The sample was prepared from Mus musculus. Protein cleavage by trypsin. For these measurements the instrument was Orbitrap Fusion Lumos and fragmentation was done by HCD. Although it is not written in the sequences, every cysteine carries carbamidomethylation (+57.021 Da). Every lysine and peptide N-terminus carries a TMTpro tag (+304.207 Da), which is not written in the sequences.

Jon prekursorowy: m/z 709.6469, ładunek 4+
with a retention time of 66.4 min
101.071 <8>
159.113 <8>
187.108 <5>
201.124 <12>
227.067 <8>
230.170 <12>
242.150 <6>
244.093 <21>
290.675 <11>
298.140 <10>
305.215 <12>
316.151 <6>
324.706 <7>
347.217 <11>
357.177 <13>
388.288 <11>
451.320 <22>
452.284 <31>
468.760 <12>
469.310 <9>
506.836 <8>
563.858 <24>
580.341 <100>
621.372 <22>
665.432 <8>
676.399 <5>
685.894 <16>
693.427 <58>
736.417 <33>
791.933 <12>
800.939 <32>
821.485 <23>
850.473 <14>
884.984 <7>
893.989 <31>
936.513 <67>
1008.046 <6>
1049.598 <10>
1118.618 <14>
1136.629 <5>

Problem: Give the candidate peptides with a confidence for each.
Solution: FQIQDISVETEDNKEK
Conf.: 99%

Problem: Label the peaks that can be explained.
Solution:
immonium Q 101.071
internal SV-CO 159.113
internal SV 187.108
internal IS 201.124
internal QI 242.150
internal QD 244.093
internal DIS-H2O 298.140
whole tag 305.215
internal DIS 316.151
internal IQD 357.177
y1+ 451.320
b1+ 452.284
y3++ 506.836
y4++ 563.858
b2+ 580.341
y5++ 621.372
a3+ 665.432
b3-NH3+ 676.399
y6++ 685.894
b3+ 693.427
y7++ 736.417
y8-H2O++ 791.933
y8++ 800.939
b4+ 821.485
y9++ 850.473
y10-H2O++ 884.984
y10++ 893.989
b5+ 936.513
y12++ 1008.046
b6+ 1049.598
b7-H2O+ 1118.618
b7+ 1136.629

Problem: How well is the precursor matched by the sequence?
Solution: Taking 709.6444 as the calculated m/z, the error equals +3.6 ppm.

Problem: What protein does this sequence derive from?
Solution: Spectrin beta chain, non-erythrocytic 1 (Sptbn1, Q62261), residues 157 to 172; number of other genes with the same peptide: 1.

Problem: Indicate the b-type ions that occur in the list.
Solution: b1, b2, b3, b4, b5, b6 and b7.

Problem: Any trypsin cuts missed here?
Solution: 1, after K14.